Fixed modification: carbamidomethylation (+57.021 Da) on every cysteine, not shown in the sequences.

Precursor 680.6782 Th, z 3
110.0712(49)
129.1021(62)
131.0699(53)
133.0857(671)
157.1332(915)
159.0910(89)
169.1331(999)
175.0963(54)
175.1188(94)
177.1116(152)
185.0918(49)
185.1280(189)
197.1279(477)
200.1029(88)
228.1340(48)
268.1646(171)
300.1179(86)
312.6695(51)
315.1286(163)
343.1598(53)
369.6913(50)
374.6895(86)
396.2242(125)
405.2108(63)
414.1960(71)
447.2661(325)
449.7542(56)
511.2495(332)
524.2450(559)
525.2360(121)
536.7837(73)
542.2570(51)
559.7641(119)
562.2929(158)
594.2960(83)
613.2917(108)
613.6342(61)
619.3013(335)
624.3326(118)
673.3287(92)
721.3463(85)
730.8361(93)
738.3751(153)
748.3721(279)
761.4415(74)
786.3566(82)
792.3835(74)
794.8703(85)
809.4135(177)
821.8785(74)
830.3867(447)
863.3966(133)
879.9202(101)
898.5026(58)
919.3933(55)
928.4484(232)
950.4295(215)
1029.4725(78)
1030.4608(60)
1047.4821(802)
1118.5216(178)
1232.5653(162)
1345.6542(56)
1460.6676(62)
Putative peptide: AIPVAQDLNAPSDWDSRGK
Confidence in the match: secure
Mods: none | Molecular formula: C88H138N26O30 | Theoretical neutral mass: 2039.0072 Da | Matched intensity: 78% | Bond coverage: 14 of 18 | Organism: Homo sapiens | Neutral mass: 2039.013 Da | Stretches of unproven order: A1-I2, S16-K19
Fragment ions: 129.1021 y_1-H2O; 157.1332 a_2; 159.0910 immonium W; 169.1331 int PV-CO; 185.0918 int PS; 185.1280 b_2; 197.1279 int PV; 200.1029 int AQ; 228.1340 int LN; 268.1646 int PVA; 300.1179 int PSD; 315.1286 int AQD; 343.1598 int DLN; 374.6895 y_6++; 396.2242 int PVAQ; 414.1960 int VAQD; 447.2661 y_4; 511.2495 int PVAQD; 524.2450 y_9++; 559.7641 y_10++; 562.2929 y_5; 619.3013 y_17+++; 624.3326 int PVAQDL; 673.3287 y_12++; 730.8361 y_13++; 748.3721 y_6; 786.3566 y_14-NH3++; 794.8703 y_14++; 821.8785 y_15-NH3++; 830.3867 y_15++; 863.3966 y_7; 879.9202 y_16++; 928.4484 y_17++; 950.4295 y_8; 1029.4725 y_9-H2O; 1030.4608 y_9-NH3; 1047.4821 y_9; 1118.5216 y_10; 1232.5653 y_11; 1345.6542 y_12; 1460.6676 y_13

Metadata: Organism of origin: Homo sapiens. The sample: material: urine; clinical group: healthy; extract: protein fraction (ultrafiltration retentate, digested); fraction: fraction 6; method: LC-MS/MS, Q Exactive. Fragmentation was done with HCD.